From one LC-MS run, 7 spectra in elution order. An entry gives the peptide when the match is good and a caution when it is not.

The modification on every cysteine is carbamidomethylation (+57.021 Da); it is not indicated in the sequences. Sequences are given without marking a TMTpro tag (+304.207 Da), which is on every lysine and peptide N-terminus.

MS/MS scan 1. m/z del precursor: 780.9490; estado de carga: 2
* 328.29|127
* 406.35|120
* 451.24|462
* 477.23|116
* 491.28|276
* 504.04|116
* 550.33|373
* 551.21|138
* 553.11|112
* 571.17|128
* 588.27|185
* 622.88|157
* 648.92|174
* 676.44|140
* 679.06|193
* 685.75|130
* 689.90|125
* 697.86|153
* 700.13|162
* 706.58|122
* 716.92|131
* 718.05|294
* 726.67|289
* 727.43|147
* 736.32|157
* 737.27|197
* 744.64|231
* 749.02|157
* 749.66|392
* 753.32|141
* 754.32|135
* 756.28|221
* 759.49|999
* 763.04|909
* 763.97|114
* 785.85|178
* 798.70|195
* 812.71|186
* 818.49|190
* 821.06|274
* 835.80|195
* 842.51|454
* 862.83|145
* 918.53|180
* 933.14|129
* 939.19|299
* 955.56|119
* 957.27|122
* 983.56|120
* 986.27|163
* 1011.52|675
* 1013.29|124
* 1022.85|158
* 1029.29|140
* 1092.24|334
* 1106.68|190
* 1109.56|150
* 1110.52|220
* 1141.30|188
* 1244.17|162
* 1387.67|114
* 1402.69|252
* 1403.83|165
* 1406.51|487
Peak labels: y1 at 451.24; y2 at 550.33; y2 13C at 551.21; b6 at 1011.52; b7 at 1110.52
Best hit: DEVHPEVK 40%; or DYSGQGVVK 10%
The fragments do not clearly separate these candidates.

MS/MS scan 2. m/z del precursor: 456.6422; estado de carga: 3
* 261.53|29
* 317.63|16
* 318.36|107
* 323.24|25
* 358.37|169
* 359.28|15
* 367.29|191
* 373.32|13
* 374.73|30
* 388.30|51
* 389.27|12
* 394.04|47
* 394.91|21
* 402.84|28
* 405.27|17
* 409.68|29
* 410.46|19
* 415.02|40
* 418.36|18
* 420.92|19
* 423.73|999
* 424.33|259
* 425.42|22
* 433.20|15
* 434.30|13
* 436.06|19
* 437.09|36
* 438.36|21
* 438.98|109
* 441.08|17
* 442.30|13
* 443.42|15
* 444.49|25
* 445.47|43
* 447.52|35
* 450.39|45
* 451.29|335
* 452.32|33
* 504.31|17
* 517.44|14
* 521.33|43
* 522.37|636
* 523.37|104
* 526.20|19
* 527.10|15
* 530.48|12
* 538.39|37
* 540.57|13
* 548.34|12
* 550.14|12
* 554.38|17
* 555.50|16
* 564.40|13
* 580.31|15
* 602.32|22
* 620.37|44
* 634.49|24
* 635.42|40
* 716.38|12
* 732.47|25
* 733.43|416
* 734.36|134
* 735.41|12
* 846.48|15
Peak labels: y3(2+) at 318.36; b4-H2O(2+) at 358.37; b4(2+) at 367.29; y4(2+) at 374.73; b5(2+) at 423.73; y1 at 451.29; y1 13C at 452.32; y2 at 522.37; y2 13C at 523.37; b3-H2O at 602.32; b3 at 620.37; y3 at 635.42; b4 at 733.43; b4 13C at 734.36
Best hit: TLTLIAK 85%
Monoisotopic mass: 1366.9045 Da
Error: +0.2 ppm

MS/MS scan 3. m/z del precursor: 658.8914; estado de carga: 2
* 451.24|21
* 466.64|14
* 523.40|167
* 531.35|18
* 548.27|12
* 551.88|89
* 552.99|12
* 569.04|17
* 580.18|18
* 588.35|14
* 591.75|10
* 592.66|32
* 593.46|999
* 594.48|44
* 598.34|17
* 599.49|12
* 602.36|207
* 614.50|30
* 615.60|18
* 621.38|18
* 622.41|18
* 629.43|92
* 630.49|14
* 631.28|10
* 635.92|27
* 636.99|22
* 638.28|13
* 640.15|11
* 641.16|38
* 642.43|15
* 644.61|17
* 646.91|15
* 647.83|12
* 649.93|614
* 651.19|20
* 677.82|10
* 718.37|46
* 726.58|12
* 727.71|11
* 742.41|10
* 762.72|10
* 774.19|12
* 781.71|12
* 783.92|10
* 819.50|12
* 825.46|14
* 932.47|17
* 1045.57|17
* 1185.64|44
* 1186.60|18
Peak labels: no ion series assigned
Best hit: unidentified

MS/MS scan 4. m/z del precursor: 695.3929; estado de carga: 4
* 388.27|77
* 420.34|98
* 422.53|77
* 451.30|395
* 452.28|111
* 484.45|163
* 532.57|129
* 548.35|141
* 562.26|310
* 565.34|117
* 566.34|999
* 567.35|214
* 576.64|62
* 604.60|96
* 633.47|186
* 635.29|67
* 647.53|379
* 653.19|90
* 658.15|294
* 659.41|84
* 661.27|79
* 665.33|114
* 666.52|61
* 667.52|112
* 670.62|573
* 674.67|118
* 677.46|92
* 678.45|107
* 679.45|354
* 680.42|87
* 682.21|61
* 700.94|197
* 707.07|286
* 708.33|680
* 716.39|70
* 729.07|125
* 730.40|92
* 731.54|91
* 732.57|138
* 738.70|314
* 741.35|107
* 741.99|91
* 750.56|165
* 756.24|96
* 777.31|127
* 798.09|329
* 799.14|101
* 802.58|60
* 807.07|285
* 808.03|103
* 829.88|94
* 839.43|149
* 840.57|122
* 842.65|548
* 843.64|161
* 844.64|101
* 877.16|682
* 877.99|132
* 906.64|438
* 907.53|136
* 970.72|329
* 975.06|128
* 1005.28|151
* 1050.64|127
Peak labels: y4(2+) at 420.34; y1 at 451.30; y1 13C at 452.28; y5(2+) at 484.45; y2-H2O or y6(2+) at 548.35; y2 at 566.34; y2 13C at 567.35; b9(2+) at 633.47; b4 at 659.41; y3-H2O at 661.27; y3 at 679.45; y3 13C at 680.42; b10(2+) at 707.07; b11(2+) at 750.56; b12-H2O(2+) at 798.09; b12(2+) at 807.07; y4 at 839.43; b13(2+) at 842.65; b14(2+) at 906.64; b15(2+) at 970.72; b16(2+) at 1050.64
Best hit: AVLALHQDLFSLAQQCIDK 99%
Monoisotopic mass: 2777.5395 Da
Error: +1.1 ppm
Species: Homo sapiens

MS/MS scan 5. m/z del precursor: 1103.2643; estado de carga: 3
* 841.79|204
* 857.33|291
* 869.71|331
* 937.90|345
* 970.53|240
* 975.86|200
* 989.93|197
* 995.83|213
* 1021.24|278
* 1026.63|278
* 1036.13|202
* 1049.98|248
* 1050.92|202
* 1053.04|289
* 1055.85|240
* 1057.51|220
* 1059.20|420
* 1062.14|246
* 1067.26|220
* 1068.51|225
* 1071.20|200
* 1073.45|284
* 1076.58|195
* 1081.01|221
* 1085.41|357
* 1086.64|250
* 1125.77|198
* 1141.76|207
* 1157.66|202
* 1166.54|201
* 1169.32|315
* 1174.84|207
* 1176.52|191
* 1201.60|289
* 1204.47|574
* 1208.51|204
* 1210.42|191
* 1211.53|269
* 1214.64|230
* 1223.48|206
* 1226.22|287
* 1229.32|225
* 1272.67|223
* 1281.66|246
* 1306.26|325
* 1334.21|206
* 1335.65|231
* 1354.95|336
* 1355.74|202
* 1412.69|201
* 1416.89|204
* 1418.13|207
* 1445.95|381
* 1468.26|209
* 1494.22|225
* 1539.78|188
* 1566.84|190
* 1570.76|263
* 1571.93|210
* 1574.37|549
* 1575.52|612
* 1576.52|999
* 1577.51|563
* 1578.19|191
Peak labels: no ion series assigned
Best hit: no peptide assigned

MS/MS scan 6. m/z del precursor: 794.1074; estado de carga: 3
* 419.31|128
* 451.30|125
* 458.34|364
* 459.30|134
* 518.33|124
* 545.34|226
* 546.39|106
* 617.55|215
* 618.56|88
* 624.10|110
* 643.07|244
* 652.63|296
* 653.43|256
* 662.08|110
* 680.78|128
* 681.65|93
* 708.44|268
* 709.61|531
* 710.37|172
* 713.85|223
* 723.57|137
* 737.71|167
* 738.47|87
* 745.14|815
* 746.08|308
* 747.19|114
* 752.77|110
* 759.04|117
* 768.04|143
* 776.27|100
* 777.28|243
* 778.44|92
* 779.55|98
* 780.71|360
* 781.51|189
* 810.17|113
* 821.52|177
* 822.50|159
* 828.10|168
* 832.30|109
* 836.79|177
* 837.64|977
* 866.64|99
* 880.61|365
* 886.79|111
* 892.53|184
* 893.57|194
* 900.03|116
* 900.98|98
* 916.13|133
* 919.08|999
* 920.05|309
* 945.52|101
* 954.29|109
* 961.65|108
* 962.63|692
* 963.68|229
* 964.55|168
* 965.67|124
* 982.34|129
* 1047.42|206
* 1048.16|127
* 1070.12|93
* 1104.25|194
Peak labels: y4 at 458.34; y4 13C at 459.30; y5 at 545.34; y5 13C at 546.39; y6 at 708.44; b11(2+) at 709.61; b12(2+) at 745.14; b13(2+) at 780.71; y7 at 821.52; y8 at 892.53; b6 at 945.52
Best hit: MLVEPACGAALAAIYSGLLR 99%
Monoisotopic mass: 2379.2979 Da
Error: +1.0 ppm
Species: Homo sapiens

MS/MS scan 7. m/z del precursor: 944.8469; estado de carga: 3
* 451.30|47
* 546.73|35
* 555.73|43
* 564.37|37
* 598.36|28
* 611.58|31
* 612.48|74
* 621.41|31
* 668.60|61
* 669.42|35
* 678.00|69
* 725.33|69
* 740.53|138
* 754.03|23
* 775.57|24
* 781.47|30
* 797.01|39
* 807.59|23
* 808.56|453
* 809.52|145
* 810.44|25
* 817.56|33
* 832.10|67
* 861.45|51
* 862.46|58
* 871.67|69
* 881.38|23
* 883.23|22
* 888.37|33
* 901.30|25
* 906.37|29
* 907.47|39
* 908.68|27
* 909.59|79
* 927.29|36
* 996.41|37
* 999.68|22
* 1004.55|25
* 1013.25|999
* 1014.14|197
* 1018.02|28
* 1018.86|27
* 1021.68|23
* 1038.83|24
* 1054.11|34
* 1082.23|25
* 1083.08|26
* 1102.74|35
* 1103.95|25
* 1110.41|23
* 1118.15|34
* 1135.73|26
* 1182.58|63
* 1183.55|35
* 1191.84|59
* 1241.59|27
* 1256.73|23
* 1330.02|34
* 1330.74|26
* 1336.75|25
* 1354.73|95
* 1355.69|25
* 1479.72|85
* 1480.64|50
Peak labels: y1 at 451.30; y2 at 598.36; b10(2+) at 740.53; y4 at 808.56; y4 13C at 809.52; b13(2+) at 906.37; y5 at 907.47; b6 at 996.41; b15(2+) at 1013.25; y6 at 1021.68
Best hit: ENFGPFQNLESLMNVPLFK 90%
Monoisotopic mass: 2831.5177 Da
Error: +0.4 ppm
Species: Homo sapiens

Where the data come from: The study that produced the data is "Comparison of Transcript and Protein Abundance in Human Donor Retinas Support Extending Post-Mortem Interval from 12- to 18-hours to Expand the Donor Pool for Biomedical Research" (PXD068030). The sample analysed here came from Homo sapiens. The digesting enzyme was trypsin. The measurements used Orbitrap Eclipse as the mass spectrometer and CID for fragmentation. Fragment masses are of low resolution, good to about 0.5 m/z.